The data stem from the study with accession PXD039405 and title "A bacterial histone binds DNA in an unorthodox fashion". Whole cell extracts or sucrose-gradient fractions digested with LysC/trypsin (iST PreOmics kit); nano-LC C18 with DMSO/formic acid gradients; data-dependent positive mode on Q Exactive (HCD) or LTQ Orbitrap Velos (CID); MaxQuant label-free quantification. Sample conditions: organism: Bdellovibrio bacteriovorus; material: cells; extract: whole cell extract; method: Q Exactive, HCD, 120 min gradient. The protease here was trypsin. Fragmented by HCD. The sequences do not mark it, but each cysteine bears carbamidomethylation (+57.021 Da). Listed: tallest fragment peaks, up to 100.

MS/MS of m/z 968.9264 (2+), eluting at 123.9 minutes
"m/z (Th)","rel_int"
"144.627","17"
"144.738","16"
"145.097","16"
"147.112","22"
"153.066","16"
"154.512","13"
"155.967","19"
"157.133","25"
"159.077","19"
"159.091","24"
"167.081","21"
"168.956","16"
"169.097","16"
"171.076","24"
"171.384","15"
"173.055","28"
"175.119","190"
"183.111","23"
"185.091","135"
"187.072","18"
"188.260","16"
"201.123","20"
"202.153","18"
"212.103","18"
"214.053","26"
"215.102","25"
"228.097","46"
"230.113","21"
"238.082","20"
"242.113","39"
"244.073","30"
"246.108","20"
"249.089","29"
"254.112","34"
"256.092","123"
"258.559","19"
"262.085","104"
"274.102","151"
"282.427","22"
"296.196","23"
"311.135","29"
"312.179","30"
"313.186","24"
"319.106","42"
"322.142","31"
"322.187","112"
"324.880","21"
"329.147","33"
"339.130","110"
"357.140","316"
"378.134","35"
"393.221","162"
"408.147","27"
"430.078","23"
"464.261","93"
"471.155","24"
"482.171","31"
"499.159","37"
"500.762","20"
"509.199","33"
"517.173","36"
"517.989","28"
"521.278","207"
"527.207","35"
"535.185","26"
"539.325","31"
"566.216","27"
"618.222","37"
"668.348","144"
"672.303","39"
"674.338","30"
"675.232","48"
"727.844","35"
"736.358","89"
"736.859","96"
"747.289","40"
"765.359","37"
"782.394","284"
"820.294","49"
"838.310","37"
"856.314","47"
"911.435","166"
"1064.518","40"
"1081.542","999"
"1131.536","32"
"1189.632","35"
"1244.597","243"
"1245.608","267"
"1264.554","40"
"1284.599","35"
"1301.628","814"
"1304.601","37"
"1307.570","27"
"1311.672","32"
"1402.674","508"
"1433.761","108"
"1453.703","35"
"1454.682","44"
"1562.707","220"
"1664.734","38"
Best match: DGTTCTGYIGENFGAAFR (near certain)
Mods: only the fixed ones
Molecular formula: C83H121N23O29S
Precursor mass error: -2.0 ppm
Matched intensity: 72%
Bonds covered: 15 of 17
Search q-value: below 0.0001
Protein match: Homogentisate 1,2-dioxygenase (B9G79_03425, A0A1Z3N5K5)
Residues: 201-218
Organism: Bdellovibrio bacteriovorus
Order taken from the database: D1-G2, I9-G10
Identified fragments:
y1+ +R 175.12
y2+ +F 322.19
y3+ +A 393.22
y4+ +A 464.26
y5+ +G 521.28
y6+ +F 668.35
y7+ +N 782.39
y8+ +E 911.44
y10+ +IG 1081.54
y11+ +Y 1244.60
y12+ +G 1301.63
y13+ +T 1402.67
y14+ +C 1562.71
b2+ +DG 173.06
b3+ +T 274.10
b5+ +TC 535.19
b8+ +TGY 856.31
y7-NH3+ 765.36
y10-NH3+ 1064.52
y12-NH3+ 1284.60
b3-H2O+ 256.09
b4-H2O+ 357.14
b5-H2O+ 517.17
b6-H2O+ 618.22
b7-H2O+ 675.23
b8-H2O+ 838.31
a3+ 246.11
internal GT 159.08
internal GE 187.07
internal TC-H2O 244.07
internal TC 262.09
internal CTG 319.11
internal TGY 322.14
internal CTGY 482.17
y11+ isotope 1245.61